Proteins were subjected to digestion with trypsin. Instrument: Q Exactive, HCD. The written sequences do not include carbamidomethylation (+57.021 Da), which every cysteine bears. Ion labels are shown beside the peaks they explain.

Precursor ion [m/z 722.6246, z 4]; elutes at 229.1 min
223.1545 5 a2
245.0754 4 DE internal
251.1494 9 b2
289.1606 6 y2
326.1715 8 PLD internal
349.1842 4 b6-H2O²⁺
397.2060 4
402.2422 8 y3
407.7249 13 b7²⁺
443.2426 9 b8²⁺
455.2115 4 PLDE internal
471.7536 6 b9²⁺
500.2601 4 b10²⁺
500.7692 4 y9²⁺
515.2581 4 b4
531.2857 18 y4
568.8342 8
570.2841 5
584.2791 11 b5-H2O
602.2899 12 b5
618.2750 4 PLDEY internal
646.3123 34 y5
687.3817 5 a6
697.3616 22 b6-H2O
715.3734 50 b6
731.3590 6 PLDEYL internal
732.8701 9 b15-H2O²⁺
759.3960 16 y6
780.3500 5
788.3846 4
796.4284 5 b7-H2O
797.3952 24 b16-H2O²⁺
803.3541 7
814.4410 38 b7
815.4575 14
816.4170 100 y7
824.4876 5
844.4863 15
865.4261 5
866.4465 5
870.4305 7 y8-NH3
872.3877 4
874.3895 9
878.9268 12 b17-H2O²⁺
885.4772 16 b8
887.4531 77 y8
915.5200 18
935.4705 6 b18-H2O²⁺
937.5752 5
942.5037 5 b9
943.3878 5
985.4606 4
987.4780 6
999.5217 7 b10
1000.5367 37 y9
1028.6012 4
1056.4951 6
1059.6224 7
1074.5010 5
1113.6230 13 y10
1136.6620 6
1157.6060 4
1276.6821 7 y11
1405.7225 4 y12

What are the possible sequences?
HITYSLVAGGTGPLDEYLIAGLDEINR
Chance of being right: 99%

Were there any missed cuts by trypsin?
Count: 0.

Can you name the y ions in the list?
y2, y3, y4, y5, y6, y7, y8, y9, y10, y11 and y12.

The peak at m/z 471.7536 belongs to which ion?
m/z: 471.7536 | Ion: b9²⁺ | Description: the first 9 residues (HITYSLVAG), charge 2+

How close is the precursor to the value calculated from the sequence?
Since the calculated m/z is 722.6264, the error works out to -2.4 ppm.